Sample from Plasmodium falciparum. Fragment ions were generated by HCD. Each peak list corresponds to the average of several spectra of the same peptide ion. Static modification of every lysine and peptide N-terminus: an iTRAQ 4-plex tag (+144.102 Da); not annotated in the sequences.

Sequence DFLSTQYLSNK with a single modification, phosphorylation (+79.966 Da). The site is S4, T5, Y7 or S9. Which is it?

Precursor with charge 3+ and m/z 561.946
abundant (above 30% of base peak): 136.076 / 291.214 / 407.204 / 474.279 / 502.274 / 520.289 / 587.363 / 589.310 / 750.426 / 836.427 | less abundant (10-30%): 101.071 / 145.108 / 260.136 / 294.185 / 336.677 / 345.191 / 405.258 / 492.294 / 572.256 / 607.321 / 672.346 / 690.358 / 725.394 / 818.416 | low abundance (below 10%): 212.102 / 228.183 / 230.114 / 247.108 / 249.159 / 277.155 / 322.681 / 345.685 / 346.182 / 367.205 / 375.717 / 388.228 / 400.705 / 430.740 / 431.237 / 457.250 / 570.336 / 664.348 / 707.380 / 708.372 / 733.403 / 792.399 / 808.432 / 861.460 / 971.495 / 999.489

Compatible with y3 at 572.256 and b7 at 999.489: S9. Not compatible: Y7. On the basis of y3 at 572.256, b6 at 836.427 and b7 at 999.489, the site that fits is S9, not T5. y3 at 572.256, b4 at 607.321 and b6 at 836.427 can be explained by S9 but not by S4. The site is S9, and the peptide is written DFLSTQYLS(+79.97)NK.

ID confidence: 99%
Peak labels:
- 291.214: y1
- 405.258: y2
- 572.256: y3
- 260.136: b1
- 407.204: b2
- 520.289: b3
- 607.321: b4
- 708.372: b5
- 836.427: b6
- 999.489: b7
- 388.228: y2-NH3
- 474.279: y3-H3PO4
- 587.363: y4-H3PO4
- 294.185: y4-H3PO4²⁺
- 750.426: y5-H3PO4
- 375.717: y5-H3PO4²⁺
- 502.274: b3-H2O
- 589.310: b4-H2O
- 690.358: b5-H2O
- 818.416: b6-H2O
- 492.294: a3
- 808.432: a6
- 971.495: a7
- 212.102: int TQ-H2O
- 230.114: int TQ
- 249.159: int YL-CO
- 277.155: int YL
- 101.071: Imm-Q
- 136.076: Imm-Y
- 145.108: tag ion